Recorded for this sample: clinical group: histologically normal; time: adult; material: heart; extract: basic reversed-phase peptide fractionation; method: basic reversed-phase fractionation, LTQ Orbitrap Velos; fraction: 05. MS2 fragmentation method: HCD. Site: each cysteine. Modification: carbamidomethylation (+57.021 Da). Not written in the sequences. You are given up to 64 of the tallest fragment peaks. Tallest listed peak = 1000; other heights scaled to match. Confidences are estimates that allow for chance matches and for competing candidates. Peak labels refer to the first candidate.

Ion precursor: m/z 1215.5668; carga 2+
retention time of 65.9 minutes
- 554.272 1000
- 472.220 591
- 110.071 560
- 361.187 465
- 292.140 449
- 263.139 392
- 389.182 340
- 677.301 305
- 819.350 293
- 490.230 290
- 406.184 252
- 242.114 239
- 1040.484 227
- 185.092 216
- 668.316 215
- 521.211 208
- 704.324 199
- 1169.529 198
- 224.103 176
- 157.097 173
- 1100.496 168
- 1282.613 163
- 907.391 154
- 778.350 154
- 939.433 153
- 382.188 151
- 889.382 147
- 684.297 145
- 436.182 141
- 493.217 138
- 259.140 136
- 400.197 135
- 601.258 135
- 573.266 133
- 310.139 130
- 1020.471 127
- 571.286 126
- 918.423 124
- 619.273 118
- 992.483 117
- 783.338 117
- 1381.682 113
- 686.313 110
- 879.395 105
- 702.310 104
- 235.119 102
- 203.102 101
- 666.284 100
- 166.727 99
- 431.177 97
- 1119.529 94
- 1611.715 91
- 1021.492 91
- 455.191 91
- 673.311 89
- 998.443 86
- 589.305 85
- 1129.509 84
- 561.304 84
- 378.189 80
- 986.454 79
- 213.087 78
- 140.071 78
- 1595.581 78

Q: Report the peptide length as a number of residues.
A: It contains 23 residues.

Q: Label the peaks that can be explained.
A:
  263.139 y2+
  400.197 y3+
  554.272 y5+
  668.316 y6+
  783.338 y7+
  939.433 y9+
  1040.484 y10+
  1169.529 y11+
  1282.613 y12+
  1381.682 y13+
  1611.715 y15+
  1100.496 y21++
  619.273 b6+
  382.188 y3-H2O+
  213.087 b2-H2O+
  310.139 b3-H2O+
  601.258 b6-H2O+
  702.310 b7-H2O+
  203.102 a2+
  224.103 internal-PSG-H2O
  242.114 internal-PSG
  292.140 internal-PGH
  389.182 internal-PSGF
  406.184 internal-NPGH
  431.177 internal-TVDD
  490.230 internal-PSGFT
  110.071 imm H

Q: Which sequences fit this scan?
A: {"ETPSGFTVDDVIQ[Deamidated]TGVDNPGHPF": 0.99}

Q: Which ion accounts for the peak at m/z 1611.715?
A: Identity of m/z 1611.715: y15+ - the last 15 residues (DDVIQTGVDNPGHPF), charge 1+.

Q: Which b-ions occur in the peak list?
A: b6.

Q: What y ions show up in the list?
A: y2, y3, y5, y6, y7, y9, y10, y11, y12, y13, y15 and y21.